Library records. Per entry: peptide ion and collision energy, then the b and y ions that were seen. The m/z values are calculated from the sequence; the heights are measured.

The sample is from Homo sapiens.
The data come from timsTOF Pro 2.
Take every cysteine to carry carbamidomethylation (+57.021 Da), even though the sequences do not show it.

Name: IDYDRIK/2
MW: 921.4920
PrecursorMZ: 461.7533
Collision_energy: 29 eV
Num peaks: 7
416.298 20 y_3
507.209 12 b_4
531.325 19 y_4
663.310 24 b_5
694.388 67 y_5
776.394 13 b_6
809.415 100 y_6

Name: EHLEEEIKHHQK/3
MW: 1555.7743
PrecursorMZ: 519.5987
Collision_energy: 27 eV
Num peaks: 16
267.109 66 b_2
380.193 66 b_3
412.230 100 y_3
460.259 57 y_7²⁺
524.780 62 y_8²⁺
549.289 46 y_4
589.302 56 y_9²⁺
638.278 39 b_5
645.844 73 y_10²⁺
677.384 39 y_5
705.842 57 b_11²⁺
767.321 40 b_6
790.468 31 y_6
880.405 28 b_7
1008.500 24 b_8
1048.553 25 y_8

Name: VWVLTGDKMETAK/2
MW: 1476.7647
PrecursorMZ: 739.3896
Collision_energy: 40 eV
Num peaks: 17
286.155 100 b_2
385.223 45 b_3
448.240 93 y_4
498.307 32 b_4
579.281 29 y_5
599.355 50 b_5
707.376 69 y_6
822.403 5 y_7
879.424 28 y_8
899.499 11 b_8
980.472 66 y_9
1030.539 14 b_9
1093.556 52 y_10
1159.582 15 b_10
1192.624 27 y_11
1331.666 29 b_12
1378.703 19 y_12

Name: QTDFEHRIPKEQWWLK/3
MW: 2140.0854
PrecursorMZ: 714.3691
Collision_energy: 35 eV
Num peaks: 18
345.140 38 b_3
446.276 87 y_3
457.709 35 b_7²⁺
621.251 41 b_5
632.355 53 y_4
692.398 90 y_10²⁺
755.376 83 b_12²⁺
758.310 74 b_6
760.414 56 y_5
760.928 97 y_11²⁺
825.449 84 y_12²⁺
889.457 44 y_6
914.411 100 b_7
956.497 88 y_14²⁺
997.997 84 b_15²⁺
1007.021 84 y_15²⁺
1027.496 36 b_8
1114.604 74 y_8

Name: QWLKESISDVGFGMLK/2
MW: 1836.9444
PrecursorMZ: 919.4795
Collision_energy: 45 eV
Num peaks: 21
315.145 43 b_2
391.237 56 y_3
428.229 31 b_3
448.259 46 y_4
556.324 21 b_4
595.327 12 y_5
652.349 49 y_6
685.367 23 b_5
751.417 100 y_7
772.399 37 b_6
866.444 41 y_8
885.483 22 b_7
953.476 27 y_9
972.515 33 b_8
1066.560 32 y_10
1087.542 44 b_9
1153.592 6 y_11
1282.635 23 y_12
1410.730 23 y_13
1523.814 27 y_14
1578.762 21 b_14

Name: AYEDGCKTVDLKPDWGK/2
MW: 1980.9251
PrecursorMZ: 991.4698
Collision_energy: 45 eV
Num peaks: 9
390.214 95 y_3
602.293 72 y_5
696.229 100 b_6
730.388 80 y_6
843.472 53 y_7
1139.467 68 b_10
1158.615 93 y_10
1252.551 90 b_11
1380.646 55 b_12

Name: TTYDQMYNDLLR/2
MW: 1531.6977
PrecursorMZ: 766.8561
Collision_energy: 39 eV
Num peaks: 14
401.287 52 y_3
481.193 29 b_4
516.314 55 y_4
609.251 27 b_5
630.357 41 y_5
740.292 28 b_6
793.420 54 y_6
903.355 33 b_7
924.461 100 y_7
1052.519 52 y_8
1132.425 24 b_9
1167.546 40 y_9
1330.610 14 y_10
1431.657 49 y_11

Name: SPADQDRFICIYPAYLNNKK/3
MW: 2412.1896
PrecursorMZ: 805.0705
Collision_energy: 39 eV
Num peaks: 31
256.129 27 b_3
385.675 35 b_7²⁺
390.224 56 y_6²⁺
459.209 58 b_8²⁺
474.269 36 y_8²⁺
499.215 34 b_5
503.294 25 y_4
515.751 30 b_9²⁺
555.801 45 y_9²⁺
595.767 100 b_10²⁺
616.378 22 y_5
652.309 33 b_11²⁺
692.358 30 y_11²⁺
733.840 33 b_12²⁺
748.900 37 y_12²⁺
770.343 7 b_7
779.441 23 y_6
817.885 29 b_14²⁺
850.478 63 y_7
899.417 31 b_15²⁺
917.411 15 b_8
947.531 51 y_8
1030.495 25 b_9
1079.541 25 y_17²⁺
1110.594 3 y_9
1115.060 3 y_18²⁺
1190.526 16 b_10
1223.678 19 y_10
1303.610 27 b_11
1383.709 29 y_11
1466.673 3 b_12

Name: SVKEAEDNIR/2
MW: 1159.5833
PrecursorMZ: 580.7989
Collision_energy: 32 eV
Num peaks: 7
402.246 47 y_3
444.245 35 b_4
646.315 45 y_5
717.353 55 y_6
846.395 54 y_7
873.395 9 b_8
974.490 100 y_8

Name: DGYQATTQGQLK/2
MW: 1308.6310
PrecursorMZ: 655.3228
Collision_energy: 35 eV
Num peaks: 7
535.215 100 b_5
573.336 67 y_5
674.383 64 y_6
775.431 55 y_7
846.468 47 y_8
922.390 32 b_9
974.527 20 y_9

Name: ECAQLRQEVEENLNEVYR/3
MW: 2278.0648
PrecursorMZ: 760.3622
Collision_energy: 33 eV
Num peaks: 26
290.081 47 b_2
397.214 34 y_6²⁺
437.251 99 y_3
508.235 52 b_8²⁺
518.757 45 y_8²⁺
557.769 56 b_9²⁺
566.293 48 y_4
583.278 41 y_9²⁺
602.260 37 b_5
622.290 57 b_10²⁺
680.336 100 y_5
686.812 54 b_11²⁺
743.833 42 b_12²⁺
758.361 16 b_6
761.363 40 y_12²⁺
793.420 31 y_6
800.375 41 b_13²⁺
839.413 31 y_13²⁺
907.463 35 y_7
959.984 53 y_15²⁺
995.503 47 y_16²⁺
1015.463 11 b_8
1036.506 31 y_8
1165.548 27 y_9
1243.574 21 b_10
1264.617 15 y_10

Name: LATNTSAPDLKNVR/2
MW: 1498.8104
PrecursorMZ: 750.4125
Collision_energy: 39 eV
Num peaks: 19
286.176 97 b_3
388.230 59 y_3
400.219 33 b_4
501.267 33 b_5
516.325 83 y_4
588.299 64 b_6
629.409 61 y_5
659.336 56 b_7
744.436 40 y_6
841.489 100 y_7
871.416 37 b_9
912.526 57 y_8
999.558 64 y_9
1100.606 54 y_10
1112.595 10 b_11
1214.649 46 y_11
1315.696 55 y_12
1325.706 24 b_13
1386.734 50 y_13

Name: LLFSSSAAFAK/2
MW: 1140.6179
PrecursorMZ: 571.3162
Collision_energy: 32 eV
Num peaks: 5
436.255 100 y_4
635.340 29 b_6
681.357 38 y_7
915.457 28 y_9
1028.541 24 y_10